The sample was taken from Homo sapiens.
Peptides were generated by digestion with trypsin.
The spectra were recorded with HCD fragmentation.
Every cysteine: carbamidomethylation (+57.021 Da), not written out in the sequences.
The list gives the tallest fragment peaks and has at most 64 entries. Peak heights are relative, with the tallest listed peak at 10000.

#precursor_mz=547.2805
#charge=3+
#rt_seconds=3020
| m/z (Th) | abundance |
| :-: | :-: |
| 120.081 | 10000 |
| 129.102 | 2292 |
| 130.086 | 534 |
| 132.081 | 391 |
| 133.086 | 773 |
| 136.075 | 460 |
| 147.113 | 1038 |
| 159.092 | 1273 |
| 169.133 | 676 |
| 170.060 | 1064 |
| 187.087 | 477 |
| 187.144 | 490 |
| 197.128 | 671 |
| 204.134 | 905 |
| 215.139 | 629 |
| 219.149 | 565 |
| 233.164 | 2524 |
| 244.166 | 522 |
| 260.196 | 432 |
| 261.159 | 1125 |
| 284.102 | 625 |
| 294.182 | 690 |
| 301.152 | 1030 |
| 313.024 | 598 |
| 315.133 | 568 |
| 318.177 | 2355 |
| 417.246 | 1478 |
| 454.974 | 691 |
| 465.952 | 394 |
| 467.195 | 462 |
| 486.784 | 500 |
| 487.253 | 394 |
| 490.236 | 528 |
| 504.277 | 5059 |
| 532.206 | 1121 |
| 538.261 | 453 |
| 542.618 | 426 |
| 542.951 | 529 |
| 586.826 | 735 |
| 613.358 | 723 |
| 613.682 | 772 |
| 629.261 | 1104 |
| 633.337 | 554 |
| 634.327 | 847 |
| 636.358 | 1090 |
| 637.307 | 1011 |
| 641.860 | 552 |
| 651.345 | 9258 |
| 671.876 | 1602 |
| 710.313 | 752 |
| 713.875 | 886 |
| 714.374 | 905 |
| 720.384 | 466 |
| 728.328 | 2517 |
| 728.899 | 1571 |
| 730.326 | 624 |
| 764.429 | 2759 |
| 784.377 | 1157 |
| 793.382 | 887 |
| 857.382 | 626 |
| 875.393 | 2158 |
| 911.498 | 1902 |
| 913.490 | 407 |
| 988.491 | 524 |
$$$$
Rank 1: DKCEPVFLFSVNGK 0.90
PTMs: only the fixed ones; Calculated monoisotopic mass: 1638.8076 Da; Mass error: +7.4 ppm; Bond coverage: 8 of 13; Protein: Thioredoxin domain-containing protein 3 (NME8, Q8N427); Residues: 80-93; Observed mass: 1638.820 Da
Fragment matches: [(120.081, "imm F"), (129.102, "y1-18"), (130.086, "y1-17"), (147.113, "y1"), (169.133, "internal PV-28"), (197.128, "internal PV"), (204.134, "y2"), (233.164, "internal FL-28"), (261.159, "internal FL"), (301.152, "y3-17"), (318.177, "y3"), (417.246, "y4"), (487.253, "y5-17"), (504.277, "y5"), (633.337, "y6-18"), (651.345, "y6"), (764.429, "y7"), (911.498, "y8")]